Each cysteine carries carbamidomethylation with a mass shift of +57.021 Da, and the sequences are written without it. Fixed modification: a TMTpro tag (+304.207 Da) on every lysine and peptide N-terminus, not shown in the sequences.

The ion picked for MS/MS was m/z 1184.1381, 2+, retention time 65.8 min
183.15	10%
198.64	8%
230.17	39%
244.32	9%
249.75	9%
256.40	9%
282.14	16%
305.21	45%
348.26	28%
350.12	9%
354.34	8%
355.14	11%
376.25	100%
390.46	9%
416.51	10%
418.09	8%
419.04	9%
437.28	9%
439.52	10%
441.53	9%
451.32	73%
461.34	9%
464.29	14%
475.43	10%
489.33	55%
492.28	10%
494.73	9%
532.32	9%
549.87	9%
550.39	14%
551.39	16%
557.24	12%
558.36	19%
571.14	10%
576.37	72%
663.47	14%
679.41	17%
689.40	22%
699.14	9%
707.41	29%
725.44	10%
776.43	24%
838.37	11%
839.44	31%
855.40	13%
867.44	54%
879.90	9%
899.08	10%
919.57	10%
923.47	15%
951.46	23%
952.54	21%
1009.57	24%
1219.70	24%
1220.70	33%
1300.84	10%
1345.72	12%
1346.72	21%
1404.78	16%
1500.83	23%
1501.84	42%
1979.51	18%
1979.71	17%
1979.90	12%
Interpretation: ALSMCPPSPLGCELVK
Certainty: near certain
Also possible: none close
Mods: only the fixed ones | Monoisotopic mass: 2366.2657 Da | Error: -1.7 ppm | Backbone bonds with an ion: 11 of 15 | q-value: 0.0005 | From protein: Insulin-like growth factor-binding protein 5 (IGFBP5, P24593) | Precursor neutral mass: 2366.262 Da | Order taken from the database: P6-S8, P9-L10, C12-E13
Labelled peaks:
451.32  y1
550.39  y2
663.47  y3
952.54  y5
1009.57  y6
1219.70  y8
1500.83  y11
376.25  b1
489.33  b2
576.37  b3
707.41  b4
867.44  b5
558.36  b3-H2O
689.40  b4-H2O
348.26  a1
461.34  a2
679.41  a4
839.44  a5
282.14  int. PPS
355.14  int. CPP
492.28  int. PPSPL
557.24  int. PLGCE
305.21  whole tag
1220.70  y8 13C
1501.84  y11 13C

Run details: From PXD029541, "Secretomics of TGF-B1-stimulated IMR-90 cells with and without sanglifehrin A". This sample is of Homo sapiens origin. Enzymatic digestion was performed using trypsin.